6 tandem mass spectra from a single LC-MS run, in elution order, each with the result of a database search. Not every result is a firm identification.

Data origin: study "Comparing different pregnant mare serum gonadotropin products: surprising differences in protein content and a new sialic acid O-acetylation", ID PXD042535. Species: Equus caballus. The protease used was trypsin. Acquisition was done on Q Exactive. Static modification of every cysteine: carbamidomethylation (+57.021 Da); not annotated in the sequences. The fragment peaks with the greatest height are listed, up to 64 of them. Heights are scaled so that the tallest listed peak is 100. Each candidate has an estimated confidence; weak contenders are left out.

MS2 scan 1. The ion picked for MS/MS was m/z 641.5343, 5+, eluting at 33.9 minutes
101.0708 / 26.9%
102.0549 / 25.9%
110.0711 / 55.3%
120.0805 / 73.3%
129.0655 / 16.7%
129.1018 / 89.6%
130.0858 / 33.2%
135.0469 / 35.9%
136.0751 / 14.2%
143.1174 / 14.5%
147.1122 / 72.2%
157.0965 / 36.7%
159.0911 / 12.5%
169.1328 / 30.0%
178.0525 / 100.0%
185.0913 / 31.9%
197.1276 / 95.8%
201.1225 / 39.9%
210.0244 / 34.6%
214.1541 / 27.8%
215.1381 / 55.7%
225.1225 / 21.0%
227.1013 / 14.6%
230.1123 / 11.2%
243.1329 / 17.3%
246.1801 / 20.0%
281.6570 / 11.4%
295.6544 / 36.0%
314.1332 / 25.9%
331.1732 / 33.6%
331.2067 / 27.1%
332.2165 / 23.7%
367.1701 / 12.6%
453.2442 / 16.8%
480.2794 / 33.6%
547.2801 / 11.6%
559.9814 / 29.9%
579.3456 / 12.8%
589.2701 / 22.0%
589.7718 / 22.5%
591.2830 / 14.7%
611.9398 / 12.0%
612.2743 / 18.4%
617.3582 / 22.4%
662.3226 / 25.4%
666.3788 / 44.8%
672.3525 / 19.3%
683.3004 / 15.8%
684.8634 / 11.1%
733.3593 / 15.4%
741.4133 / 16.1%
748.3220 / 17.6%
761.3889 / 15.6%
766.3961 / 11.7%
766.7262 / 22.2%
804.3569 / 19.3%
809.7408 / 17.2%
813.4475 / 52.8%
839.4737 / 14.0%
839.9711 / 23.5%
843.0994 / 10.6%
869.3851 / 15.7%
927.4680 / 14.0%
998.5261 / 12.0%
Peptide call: QLTQHAVEGDCDVRLLKQNGQFSVSFVK, 90%
Backbone bonds with an ion: 12 of 27
Taxon: Equus caballus
Order taken from the database: Q1-E8, G9-D12, V13-L15, K17-N19, G20-Q21
Peak identities:
101.0708 / 26.9% a1
102.0549 / 25.9% E immonium
110.0711 / 55.3% H immonium
120.0805 / 73.3% F immonium
129.0655 / 16.7% ?
129.1018 / 89.6% y1-H2O
130.0858 / 33.2% y1-NH3
135.0469 / 35.9% ?
136.0751 / 14.2% ?
143.1174 / 14.5% ?
147.1122 / 72.2% y1
157.0965 / 36.7% ?
159.0911 / 12.5% ?
169.1328 / 30.0% ?
178.0525 / 100.0% ?
185.0913 / 31.9% ?
197.1276 / 95.8% y3++
201.1225 / 39.9% ?
210.0244 / 34.6% ?
214.1541 / 27.8% a2
215.1381 / 55.7% internal LT
225.1225 / 21.0% b2-NH3
227.1013 / 14.6% ?
230.1123 / 11.2% internal TQ
243.1329 / 17.3% ?
246.1801 / 20.0% y2
281.6570 / 11.4% ?
295.6544 / 36.0% b5-H2O++
314.1332 / 25.9% ?
331.1732 / 33.6% b6-H2O++
331.2067 / 27.1% ?
332.2165 / 23.7% ?
367.1701 / 12.6% internal TQH
453.2442 / 16.8% b4-H2O
480.2794 / 33.6% y4
547.2801 / 11.6% ?
559.9814 / 29.9% ?
579.3456 / 12.8% y5
589.2701 / 22.0% ?
589.7718 / 22.5% ?
591.2830 / 14.7% b5-NH3
611.9398 / 12.0% ?
612.2743 / 18.4% ?
617.3582 / 22.4% y16+++
662.3226 / 25.4% b6-NH3
666.3788 / 44.8% y6
672.3525 / 19.3% ?
683.3004 / 15.8% ?
684.8634 / 11.1% y12++
733.3593 / 15.4% ?
741.4133 / 16.1% y13++
748.3220 / 17.6% ?
761.3889 / 15.6% b7-NH3
766.3961 / 11.7% y20+++
766.7262 / 22.2% y20+++ 13C
804.3569 / 19.3% ?
809.7408 / 17.2% ?
813.4475 / 52.8% y7
839.4737 / 14.0% ?
839.9711 / 23.5% ?
843.0994 / 10.6% ?
869.3851 / 15.7% ?
927.4680 / 14.0% ?
998.5261 / 12.0% y9

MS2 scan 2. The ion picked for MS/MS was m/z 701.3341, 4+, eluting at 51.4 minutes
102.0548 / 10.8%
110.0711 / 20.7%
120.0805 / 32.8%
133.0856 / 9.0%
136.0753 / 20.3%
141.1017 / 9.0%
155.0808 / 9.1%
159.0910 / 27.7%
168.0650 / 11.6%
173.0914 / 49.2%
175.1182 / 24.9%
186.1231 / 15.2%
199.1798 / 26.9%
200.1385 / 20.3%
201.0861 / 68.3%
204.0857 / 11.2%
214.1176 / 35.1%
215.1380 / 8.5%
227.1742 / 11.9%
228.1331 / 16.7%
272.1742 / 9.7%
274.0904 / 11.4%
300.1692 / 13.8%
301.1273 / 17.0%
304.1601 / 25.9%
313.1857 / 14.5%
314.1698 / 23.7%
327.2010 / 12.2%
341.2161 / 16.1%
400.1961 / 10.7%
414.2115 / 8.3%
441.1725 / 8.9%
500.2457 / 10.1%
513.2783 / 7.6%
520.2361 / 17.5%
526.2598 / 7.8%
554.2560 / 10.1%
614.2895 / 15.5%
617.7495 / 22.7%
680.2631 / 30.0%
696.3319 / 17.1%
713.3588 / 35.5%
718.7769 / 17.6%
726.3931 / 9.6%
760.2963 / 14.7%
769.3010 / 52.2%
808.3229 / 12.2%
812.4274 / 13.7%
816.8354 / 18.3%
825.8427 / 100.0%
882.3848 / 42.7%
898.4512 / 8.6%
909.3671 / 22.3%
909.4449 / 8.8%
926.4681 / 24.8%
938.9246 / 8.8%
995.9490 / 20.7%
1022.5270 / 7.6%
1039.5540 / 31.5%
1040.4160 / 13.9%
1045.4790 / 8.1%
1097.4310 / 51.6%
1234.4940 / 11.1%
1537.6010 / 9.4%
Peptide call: AELWNVVNLIITSDHGMTQCSEER, 99%
Backbone bonds with an ion: 20 of 23
Taxon: Equus caballus
Order taken from the database: A1-E2, S13-D14, S21-E22
Peak identities:
102.0548 / 10.8% E immonium
110.0711 / 20.7% H immonium
120.0805 / 32.8% ?
133.0856 / 9.0% ?
136.0753 / 20.3% ?
141.1017 / 9.0% ?
155.0808 / 9.1% ?
159.0910 / 27.7% W immonium
168.0650 / 11.6% ?
173.0914 / 49.2% a2
175.1182 / 24.9% y1
186.1231 / 15.2% internal NV-CO
199.1798 / 26.9% internal LI-CO
200.1385 / 20.3% internal NL-CO
201.0861 / 68.3% b2
204.0857 / 11.2% ?
214.1176 / 35.1% internal NV
215.1380 / 8.5% internal IT
227.1742 / 11.9% internal LI
228.1331 / 16.7% internal NL
272.1742 / 9.7% internal LW-CO
274.0904 / 11.4% ?
300.1692 / 13.8% internal LW
301.1273 / 17.0% internal WN
304.1601 / 25.9% y2
313.1857 / 14.5% internal NVV
314.1698 / 23.7% b3
327.2010 / 12.2% internal VNL
341.2161 / 16.1% internal NLI
400.1961 / 10.7% internal WNV
414.2115 / 8.3% internal LWN
441.1725 / 8.9% internal TSDH
500.2457 / 10.1% b4
513.2783 / 7.6% internal LWNV
520.2361 / 17.5% y4
526.2598 / 7.8% ?
554.2560 / 10.1% ?
614.2895 / 15.5% b5
617.7495 / 22.7% y10++
680.2631 / 30.0% y5
696.3319 / 17.1% b6-NH3
713.3588 / 35.5% b6
718.7769 / 17.6% y12++
726.3931 / 9.6% ?
760.2963 / 14.7% y13-H2O++
769.3010 / 52.2% y13++
808.3229 / 12.2% y6
812.4274 / 13.7% b7
816.8354 / 18.3% y14-H2O++
825.8427 / 100.0% y14++
882.3848 / 42.7% y15++
898.4512 / 8.6% ?
909.3671 / 22.3% y7
909.4449 / 8.8% b8-NH3
926.4681 / 24.8% b8
938.9246 / 8.8% y16++
995.9490 / 20.7% y17++
1022.5270 / 7.6% b9-NH3
1039.5540 / 31.5% b9
1040.4160 / 13.9% y8
1045.4790 / 8.1% y18++
1097.4310 / 51.6% y9
1234.4940 / 11.1% y10
1537.6010 / 9.4% y13

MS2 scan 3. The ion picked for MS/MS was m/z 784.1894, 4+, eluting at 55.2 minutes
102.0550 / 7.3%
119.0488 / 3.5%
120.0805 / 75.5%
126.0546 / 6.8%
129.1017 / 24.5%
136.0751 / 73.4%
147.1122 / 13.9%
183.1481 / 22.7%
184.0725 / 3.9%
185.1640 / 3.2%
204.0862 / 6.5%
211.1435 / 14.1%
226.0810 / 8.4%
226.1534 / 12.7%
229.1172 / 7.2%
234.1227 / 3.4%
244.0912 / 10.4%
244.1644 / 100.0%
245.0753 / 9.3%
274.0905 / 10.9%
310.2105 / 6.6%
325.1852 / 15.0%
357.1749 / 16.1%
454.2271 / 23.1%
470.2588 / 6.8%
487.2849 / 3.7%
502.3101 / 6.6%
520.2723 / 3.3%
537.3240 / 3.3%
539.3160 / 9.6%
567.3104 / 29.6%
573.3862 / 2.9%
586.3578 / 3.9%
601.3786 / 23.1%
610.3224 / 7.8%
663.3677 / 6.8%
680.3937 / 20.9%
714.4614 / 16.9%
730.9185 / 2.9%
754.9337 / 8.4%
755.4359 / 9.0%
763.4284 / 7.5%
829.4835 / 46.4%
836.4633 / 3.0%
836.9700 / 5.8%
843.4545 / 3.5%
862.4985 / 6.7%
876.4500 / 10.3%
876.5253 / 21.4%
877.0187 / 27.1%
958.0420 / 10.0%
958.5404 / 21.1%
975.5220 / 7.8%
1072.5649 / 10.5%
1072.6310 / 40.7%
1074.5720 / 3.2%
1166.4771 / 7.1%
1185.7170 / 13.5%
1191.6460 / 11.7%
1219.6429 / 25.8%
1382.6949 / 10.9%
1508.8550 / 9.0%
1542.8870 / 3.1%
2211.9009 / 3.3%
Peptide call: FRVVVLDENFYPLNELIPLVYIKDPK, 99%
Backbone bonds with an ion: 15 of 25
Taxon: Equus caballus
Order taken from the database: F1-V4, P12-L16, P18-L19, Y21-I22, K23-D24
Peak identities:
102.0550 / 7.3% E immonium
119.0488 / 3.5% ?
120.0805 / 75.5% F immonium
126.0546 / 6.8% ?
129.1017 / 24.5% y1-H2O
136.0751 / 73.4% Y immonium
147.1122 / 13.9% y1
183.1481 / 22.7% internal PL-CO
184.0725 / 3.9% ?
185.1640 / 3.2% ?
204.0862 / 6.5% ?
211.1435 / 14.1% internal PL
226.0810 / 8.4% internal EN-H2O
226.1534 / 12.7% y2-H2O
229.1172 / 7.2% internal LD
234.1227 / 3.4% ?
244.0912 / 10.4% internal EN
244.1644 / 100.0% y2
245.0753 / 9.3% internal DE
274.0905 / 10.9% ?
310.2105 / 6.6% internal PLV
325.1852 / 15.0% internal PLN
357.1749 / 16.1% internal LNE
454.2271 / 23.1% internal PLNE
470.2588 / 6.8% y4-NH3
487.2849 / 3.7% y4
502.3101 / 6.6% b4
520.2723 / 3.3% internal YIKD
537.3240 / 3.3% ?
539.3160 / 9.6% ?
567.3104 / 29.6% internal PLNEL
573.3862 / 2.9% a5
586.3578 / 3.9% internal PLVYI
601.3786 / 23.1% b5
610.3224 / 7.8% b10++
663.3677 / 6.8% ?
680.3937 / 20.9% internal PLNELI
714.4614 / 16.9% b6
730.9185 / 2.9% ?
754.9337 / 8.4% ?
755.4359 / 9.0% ?
763.4284 / 7.5% y6
829.4835 / 46.4% b7
836.4633 / 3.0% ?
836.9700 / 5.8% ?
843.4545 / 3.5% ?
862.4985 / 6.7% y7
876.4500 / 10.3% ?
876.5253 / 21.4% y15++
877.0187 / 27.1% ?
958.0420 / 10.0% y16++
958.5404 / 21.1% b8
975.5220 / 7.8% ?
1072.5649 / 10.5% b9
1072.6310 / 40.7% y9
1074.5720 / 3.2% ?
1166.4771 / 7.1% ?
1185.7170 / 13.5% y10
1191.6460 / 11.7% a10
1219.6429 / 25.8% b10
1382.6949 / 10.9% b11
1508.8550 / 9.0% ?
1542.8870 / 3.1% ?
2211.9009 / 3.3% ?

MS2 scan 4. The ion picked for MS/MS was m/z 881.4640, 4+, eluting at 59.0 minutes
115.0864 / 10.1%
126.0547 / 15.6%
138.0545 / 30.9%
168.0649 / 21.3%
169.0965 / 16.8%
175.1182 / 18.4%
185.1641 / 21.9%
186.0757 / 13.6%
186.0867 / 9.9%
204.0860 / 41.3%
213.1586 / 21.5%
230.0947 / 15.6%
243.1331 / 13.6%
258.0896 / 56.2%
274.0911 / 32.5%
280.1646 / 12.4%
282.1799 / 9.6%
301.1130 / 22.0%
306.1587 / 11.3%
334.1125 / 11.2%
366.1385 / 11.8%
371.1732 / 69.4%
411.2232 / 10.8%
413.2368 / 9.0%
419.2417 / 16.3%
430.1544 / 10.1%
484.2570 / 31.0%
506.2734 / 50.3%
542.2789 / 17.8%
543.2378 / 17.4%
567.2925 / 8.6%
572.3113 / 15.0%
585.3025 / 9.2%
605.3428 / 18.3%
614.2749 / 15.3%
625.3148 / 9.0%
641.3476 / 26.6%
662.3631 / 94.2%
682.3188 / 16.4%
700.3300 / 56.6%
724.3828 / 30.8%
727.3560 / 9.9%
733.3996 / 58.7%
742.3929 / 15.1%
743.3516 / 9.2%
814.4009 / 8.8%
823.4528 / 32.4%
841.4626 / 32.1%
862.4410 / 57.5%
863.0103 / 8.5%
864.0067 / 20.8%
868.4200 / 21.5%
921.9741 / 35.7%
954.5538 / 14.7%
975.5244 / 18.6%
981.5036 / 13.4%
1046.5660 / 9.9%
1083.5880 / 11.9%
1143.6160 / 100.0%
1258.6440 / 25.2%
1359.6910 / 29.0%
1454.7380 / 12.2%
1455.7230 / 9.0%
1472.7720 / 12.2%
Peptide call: VLAEEVTVLEGQDALLPCLLTDPALEAGVSLMR, 99%
Backbone bonds with an ion: 24 of 32
Taxon: Equus caballus
Order taken from the database: V1-L2, A3-E4, G11-A14, P17-L19
Peak identities:
115.0864 / 10.1% ?
126.0547 / 15.6% ?
138.0545 / 30.9% ?
168.0649 / 21.3% ?
169.0965 / 16.8% internal PA
175.1182 / 18.4% y1
185.1641 / 21.9% a2
186.0757 / 13.6% ?
186.0867 / 9.9% internal GQ
204.0860 / 41.3% ?
213.1586 / 21.5% b2
230.0947 / 15.6% internal PC-CO
243.1331 / 13.6% internal LE
258.0896 / 56.2% internal PC
274.0911 / 32.5% ?
280.1646 / 12.4% ?
282.1799 / 9.6% internal PAL
301.1130 / 22.0% internal GQD
306.1587 / 11.3% y2
334.1125 / 11.2% ?
366.1385 / 11.8% ?
371.1732 / 69.4% internal LPC
411.2232 / 10.8% internal PALE
413.2368 / 9.0% b4
419.2417 / 16.3% y3
430.1544 / 10.1% internal EGQD
484.2570 / 31.0% internal LLPC
506.2734 / 50.3% y4
542.2789 / 17.8% b5
543.2378 / 17.4% ?
567.2925 / 8.6% ?
572.3113 / 15.0% y11++
585.3025 / 9.2% internal PCLLT
605.3428 / 18.3% y5
614.2749 / 15.3% ?
625.3148 / 9.0% ?
641.3476 / 26.6% b6
662.3631 / 94.2% y6
682.3188 / 16.4% ?
700.3300 / 56.6% internal PCLLTD
724.3828 / 30.8% b7-H2O
727.3560 / 9.9% ?
733.3996 / 58.7% y7
742.3929 / 15.1% b7
743.3516 / 9.2% ?
814.4009 / 8.8% ?
823.4528 / 32.4% b8-H2O
841.4626 / 32.1% b8
862.4410 / 57.5% y8
863.0103 / 8.5% ?
864.0067 / 20.8% ?
868.4200 / 21.5% ?
921.9741 / 35.7% y17++
954.5538 / 14.7% b9
975.5244 / 18.6% y9
981.5036 / 13.4% ?
1046.5660 / 9.9% y10
1083.5880 / 11.9% b10
1143.6160 / 100.0% y11
1258.6440 / 25.2% y12
1359.6910 / 29.0% y13
1454.7380 / 12.2% b14
1455.7230 / 9.0% ?
1472.7720 / 12.2% y14

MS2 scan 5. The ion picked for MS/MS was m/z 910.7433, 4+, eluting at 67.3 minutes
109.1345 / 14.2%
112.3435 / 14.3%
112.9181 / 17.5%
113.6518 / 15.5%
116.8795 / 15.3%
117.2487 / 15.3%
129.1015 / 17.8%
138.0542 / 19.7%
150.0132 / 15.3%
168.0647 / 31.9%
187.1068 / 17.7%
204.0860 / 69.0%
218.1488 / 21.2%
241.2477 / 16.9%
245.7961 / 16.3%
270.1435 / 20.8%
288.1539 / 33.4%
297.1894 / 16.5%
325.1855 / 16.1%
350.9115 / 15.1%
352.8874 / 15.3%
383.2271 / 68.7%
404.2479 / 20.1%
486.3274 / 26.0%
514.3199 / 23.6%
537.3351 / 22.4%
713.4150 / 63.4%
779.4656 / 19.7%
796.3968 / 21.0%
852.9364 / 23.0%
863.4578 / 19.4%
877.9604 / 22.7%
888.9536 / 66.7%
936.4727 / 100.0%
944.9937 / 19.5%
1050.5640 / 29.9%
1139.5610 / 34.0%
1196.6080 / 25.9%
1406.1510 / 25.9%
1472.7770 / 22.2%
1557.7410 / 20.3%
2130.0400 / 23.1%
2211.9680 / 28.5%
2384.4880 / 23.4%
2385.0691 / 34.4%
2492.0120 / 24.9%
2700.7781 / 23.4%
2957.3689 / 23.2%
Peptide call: SVTLLQAPGGLVLLEEMLALGSNHFIGFVNDSVAK, 90%
Backbone bonds with an ion: 11 of 34
Taxon: Equus caballus
Order taken from the database: S1-V2, Q6-A7, P8-L14, E15-M17, L18-A19, G21-I26, G27-D31, S32-V33, A34-K35
Peak identities:
109.1345 / 14.2% ?
112.3435 / 14.3% ?
112.9181 / 17.5% ?
113.6518 / 15.5% ?
116.8795 / 15.3% ?
117.2487 / 15.3% ?
129.1015 / 17.8% y1-H2O
138.0542 / 19.7% ?
150.0132 / 15.3% ?
168.0647 / 31.9% ?
187.1068 / 17.7% b2
204.0860 / 69.0% ?
218.1488 / 21.2% y2
241.2477 / 16.9% ?
245.7961 / 16.3% ?
270.1435 / 20.8% b3-H2O
288.1539 / 33.4% b3
297.1894 / 16.5% ?
325.1855 / 16.1% internal PGGL
350.9115 / 15.1% ?
352.8874 / 15.3% ?
383.2271 / 68.7% b4-H2O
404.2479 / 20.1% y4
486.3274 / 26.0% a5
514.3199 / 23.6% b5
537.3351 / 22.4% internal PGGLVL
713.4150 / 63.4% b7
779.4656 / 19.7% ?
796.3968 / 21.0% y15++
852.9364 / 23.0% y16++
863.4578 / 19.4% ?
877.9604 / 22.7% ?
888.9536 / 66.7% ?
936.4727 / 100.0% y9
944.9937 / 19.5% y18++
1050.5640 / 29.9% ?
1139.5610 / 34.0% y21++
1196.6080 / 25.9% ?
1406.1510 / 25.9% ?
1472.7770 / 22.2% ?
1557.7410 / 20.3% ?
2130.0400 / 23.1% ?
2211.9680 / 28.5% ?
2384.4880 / 23.4% ?
2385.0691 / 34.4% ?
2492.0120 / 24.9% ?
2700.7781 / 23.4% ?
2957.3689 / 23.2% ?

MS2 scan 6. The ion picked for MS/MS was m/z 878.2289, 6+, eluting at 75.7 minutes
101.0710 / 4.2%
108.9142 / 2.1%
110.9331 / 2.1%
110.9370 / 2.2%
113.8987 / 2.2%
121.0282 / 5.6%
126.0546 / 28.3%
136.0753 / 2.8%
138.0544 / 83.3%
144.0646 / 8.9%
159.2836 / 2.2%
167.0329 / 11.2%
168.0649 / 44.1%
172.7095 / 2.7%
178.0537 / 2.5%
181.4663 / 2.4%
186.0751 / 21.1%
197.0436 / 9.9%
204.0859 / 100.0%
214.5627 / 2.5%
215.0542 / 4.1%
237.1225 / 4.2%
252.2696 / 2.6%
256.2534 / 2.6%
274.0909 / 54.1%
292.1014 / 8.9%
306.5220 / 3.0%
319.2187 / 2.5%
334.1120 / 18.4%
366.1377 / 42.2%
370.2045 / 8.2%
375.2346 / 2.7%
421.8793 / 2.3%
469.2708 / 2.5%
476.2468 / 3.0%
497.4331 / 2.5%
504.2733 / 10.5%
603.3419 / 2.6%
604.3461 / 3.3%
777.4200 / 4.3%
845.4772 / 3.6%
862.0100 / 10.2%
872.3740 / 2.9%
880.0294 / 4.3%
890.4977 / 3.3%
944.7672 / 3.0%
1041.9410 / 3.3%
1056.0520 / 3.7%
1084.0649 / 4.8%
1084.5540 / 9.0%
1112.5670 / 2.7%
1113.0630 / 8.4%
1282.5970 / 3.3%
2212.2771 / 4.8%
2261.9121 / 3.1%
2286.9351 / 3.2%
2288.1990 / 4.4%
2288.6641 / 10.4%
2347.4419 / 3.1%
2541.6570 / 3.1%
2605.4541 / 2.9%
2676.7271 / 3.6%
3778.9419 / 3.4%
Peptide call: no reliable match